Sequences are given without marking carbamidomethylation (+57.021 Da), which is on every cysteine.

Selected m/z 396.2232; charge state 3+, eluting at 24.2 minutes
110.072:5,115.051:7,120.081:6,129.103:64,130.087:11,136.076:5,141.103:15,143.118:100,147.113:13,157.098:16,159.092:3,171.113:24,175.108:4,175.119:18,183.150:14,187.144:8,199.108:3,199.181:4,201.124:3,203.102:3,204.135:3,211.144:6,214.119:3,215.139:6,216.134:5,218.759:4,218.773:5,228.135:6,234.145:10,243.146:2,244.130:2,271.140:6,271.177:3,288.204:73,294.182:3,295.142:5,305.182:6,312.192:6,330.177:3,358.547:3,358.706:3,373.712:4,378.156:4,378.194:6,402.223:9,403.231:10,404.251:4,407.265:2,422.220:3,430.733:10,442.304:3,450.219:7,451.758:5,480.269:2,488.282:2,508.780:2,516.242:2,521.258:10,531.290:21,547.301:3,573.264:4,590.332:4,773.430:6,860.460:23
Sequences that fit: {"AVGVSK[GG]QDIR": "secure, 99%"}
Chemical formula: C49H87N17O17 | Calculated monoisotopic mass: 1185.6466 Da | Explained intensity: 62% | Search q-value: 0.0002 | Protein: Methenyltetrahydrofolate synthase domain-containing protein (MTHFSD, Q2M296) | Residues: 5-14 | Observed mass: 1185.648 Da | Order not fixed by the main ion series: A1-V2
Ions assigned: {"internal VG-CO": 129.103, "a(2)": 143.118, "internal VG": 157.098, "b(2)": 171.113, "y(1)": 175.119, "b(3)": 228.135, "internal GVS": 244.130, "y(2)-NH3": 271.177, "y(2)": 288.204, "internal SK[GG]": 330.177, "y(3)": 403.231, "y(6)-NH3++": 422.220, "y(6)++": 430.733, "y(7)++": 480.269, "y(8)++": 508.780, "y(4)": 531.290, "internal SK[GG]QD": 573.264, "y(5)": 773.430, "y(6)": 860.460}

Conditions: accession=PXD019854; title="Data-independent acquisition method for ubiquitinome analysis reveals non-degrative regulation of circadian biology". Sample organism: Homo sapiens. The protease used was trypsin. Setup: Q Exactive, HCD.